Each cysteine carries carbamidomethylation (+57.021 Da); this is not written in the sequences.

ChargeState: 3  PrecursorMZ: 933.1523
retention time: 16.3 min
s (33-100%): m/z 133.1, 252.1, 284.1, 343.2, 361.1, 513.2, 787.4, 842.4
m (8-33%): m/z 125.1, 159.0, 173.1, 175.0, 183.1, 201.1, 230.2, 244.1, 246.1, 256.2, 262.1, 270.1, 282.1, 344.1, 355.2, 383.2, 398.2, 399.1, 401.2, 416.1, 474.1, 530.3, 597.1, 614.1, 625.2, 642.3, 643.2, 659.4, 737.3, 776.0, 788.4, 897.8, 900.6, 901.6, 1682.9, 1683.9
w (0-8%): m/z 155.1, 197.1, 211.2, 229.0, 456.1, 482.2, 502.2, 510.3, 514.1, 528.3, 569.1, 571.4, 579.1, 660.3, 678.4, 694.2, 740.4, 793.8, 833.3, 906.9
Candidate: VTCLPWNDEPLAAETSLLKEELLR [very high, 99%]
Calculated monoisotopic mass: 2796.4368 Da | Intensity explained: 55% | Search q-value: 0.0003 | Precursor neutral mass: 2796.435 Da | Residues whose order the peaks leave open: V1-T2, W6-D8, P10-L17
Explained peaks: y1 at 175.0, y3 at 401.2, y4 at 530.3, y5 at 659.4, y6 at 787.4, y7 at 900.6, y15 at 1682.9, y15++ at 842.4, y16++ at 906.9, b2 at 201.1, b3 at 361.1, b4 at 474.1, b5 at 571.4, y2-H2O at 270.1, y3-H2O at 383.2, y4-NH3 at 513.2, y5-NH3 at 642.3, b2-H2O at 183.1, b3-H2O at 343.2, b4-H2O at 456.1, a2 at 173.1, y13++ or y19-H2O+++ at 737.3, immonium W at 159.0, y4-NH3 13C at 514.1, y5-NH3 13C at 643.2, y5 13C at 660.3, y6 13C at 788.4, y7 13C at 901.6, y15 13C at 1683.9

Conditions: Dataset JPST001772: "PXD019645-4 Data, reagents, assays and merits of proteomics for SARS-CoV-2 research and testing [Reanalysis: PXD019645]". The proteins had been digested by trypsin. Source instrument: Orbitrap Fusion Lumos. Fragment tolerance: 0.5 m/z.